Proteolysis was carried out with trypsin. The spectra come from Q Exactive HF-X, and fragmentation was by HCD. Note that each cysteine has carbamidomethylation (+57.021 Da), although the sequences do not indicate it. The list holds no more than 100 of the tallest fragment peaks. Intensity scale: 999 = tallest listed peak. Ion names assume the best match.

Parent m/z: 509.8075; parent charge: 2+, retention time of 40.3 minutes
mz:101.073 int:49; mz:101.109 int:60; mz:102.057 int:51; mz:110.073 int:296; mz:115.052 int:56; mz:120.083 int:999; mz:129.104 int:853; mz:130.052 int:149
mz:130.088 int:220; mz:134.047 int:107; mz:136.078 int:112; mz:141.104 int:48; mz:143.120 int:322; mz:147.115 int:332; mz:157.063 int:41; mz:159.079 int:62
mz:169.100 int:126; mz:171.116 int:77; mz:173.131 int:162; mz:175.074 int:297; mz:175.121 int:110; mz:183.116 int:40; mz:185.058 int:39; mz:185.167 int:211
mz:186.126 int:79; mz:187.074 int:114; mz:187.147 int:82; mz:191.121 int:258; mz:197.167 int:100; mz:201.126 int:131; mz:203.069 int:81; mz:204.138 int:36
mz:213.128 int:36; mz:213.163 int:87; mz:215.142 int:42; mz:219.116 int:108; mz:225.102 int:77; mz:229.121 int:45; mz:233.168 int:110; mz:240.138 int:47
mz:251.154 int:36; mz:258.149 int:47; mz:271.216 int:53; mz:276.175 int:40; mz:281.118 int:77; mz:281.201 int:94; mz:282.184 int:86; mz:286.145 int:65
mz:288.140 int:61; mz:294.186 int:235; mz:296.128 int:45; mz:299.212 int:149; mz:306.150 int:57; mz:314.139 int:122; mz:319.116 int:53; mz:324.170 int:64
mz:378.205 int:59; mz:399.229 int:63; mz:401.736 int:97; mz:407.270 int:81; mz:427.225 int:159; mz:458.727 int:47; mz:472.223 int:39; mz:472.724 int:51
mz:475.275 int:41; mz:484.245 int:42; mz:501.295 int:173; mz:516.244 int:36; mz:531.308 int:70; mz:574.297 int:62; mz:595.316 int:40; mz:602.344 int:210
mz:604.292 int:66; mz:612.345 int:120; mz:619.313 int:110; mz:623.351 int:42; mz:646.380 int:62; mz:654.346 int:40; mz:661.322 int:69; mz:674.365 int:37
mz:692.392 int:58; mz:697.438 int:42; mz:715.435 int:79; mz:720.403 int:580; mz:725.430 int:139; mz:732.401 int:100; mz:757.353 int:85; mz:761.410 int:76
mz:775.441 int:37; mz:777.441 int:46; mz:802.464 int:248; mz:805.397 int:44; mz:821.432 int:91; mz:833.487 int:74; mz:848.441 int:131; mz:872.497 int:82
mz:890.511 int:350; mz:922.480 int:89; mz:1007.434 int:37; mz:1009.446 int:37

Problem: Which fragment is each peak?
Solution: {"147.115": "y1+", "294.186": "y2+", "407.270": "y3+", "623.351": "y5+", "720.403": "y6+", "833.487": "y7+", "890.511": "y8+", "186.126": "b2+", "299.212": "b3+", "612.345": "b6+", "725.430": "b7+", "872.497": "b8+", "129.104": "y1-H2O+", "130.088": "y1-NH3+", "276.175": "y2-H2O+", "169.100": "b2-NH3+", "281.201": "b3-H2O+", "282.184": "b3-NH3+", "595.316": "b6-NH3+", "101.109": "a1+", "271.216": "a3+", "697.438": "a7+", "501.295": "p-NH3++", "296.128": "int(PSE-H2O)", "314.139": "int(PSE)", "427.225": "int(LPSE)", "574.297": "int(PSEIF)", "102.057": "imm E", "120.083": "imm F"}

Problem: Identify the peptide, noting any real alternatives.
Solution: KGLPSEIFK
Est. probability: 99%